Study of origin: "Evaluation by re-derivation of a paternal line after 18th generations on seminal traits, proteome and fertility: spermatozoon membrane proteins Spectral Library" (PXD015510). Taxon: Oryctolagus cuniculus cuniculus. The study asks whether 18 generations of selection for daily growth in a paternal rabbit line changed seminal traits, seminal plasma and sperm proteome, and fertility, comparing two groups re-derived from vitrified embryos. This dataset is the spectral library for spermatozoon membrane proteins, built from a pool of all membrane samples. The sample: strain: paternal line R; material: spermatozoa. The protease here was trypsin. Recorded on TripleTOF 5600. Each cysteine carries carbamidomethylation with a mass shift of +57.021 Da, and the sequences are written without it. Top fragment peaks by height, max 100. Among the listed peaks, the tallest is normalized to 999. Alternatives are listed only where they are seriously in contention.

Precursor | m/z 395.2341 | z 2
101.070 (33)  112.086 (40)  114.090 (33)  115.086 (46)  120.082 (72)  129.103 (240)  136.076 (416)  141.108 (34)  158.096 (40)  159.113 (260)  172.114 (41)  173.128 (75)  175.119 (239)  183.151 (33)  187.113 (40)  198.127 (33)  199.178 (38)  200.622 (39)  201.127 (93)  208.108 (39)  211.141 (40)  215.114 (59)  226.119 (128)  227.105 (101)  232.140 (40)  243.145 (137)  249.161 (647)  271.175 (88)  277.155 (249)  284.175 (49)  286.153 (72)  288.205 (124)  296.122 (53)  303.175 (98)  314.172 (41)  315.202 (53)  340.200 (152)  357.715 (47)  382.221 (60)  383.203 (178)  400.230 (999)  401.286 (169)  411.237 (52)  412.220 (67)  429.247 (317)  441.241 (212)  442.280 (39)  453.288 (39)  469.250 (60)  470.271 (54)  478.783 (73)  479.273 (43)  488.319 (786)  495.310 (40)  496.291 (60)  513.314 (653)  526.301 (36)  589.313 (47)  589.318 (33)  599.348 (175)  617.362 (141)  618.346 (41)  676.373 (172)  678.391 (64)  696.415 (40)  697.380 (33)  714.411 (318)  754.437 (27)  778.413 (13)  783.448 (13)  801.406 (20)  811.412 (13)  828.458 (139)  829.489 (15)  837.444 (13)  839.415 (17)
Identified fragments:
112.086: imm R-NH3
136.076: imm Y
175.119: y1
215.114: y2-NH3
232.140: y2
249.161: a2
277.155: b2
286.153: y3-NH3
303.175: y3
496.291: y5-NH3
513.314: y5
676.373: y6
Match: LYPIAGR (about even); LYIPAGR (about even)
These differ by one swap of neighbours.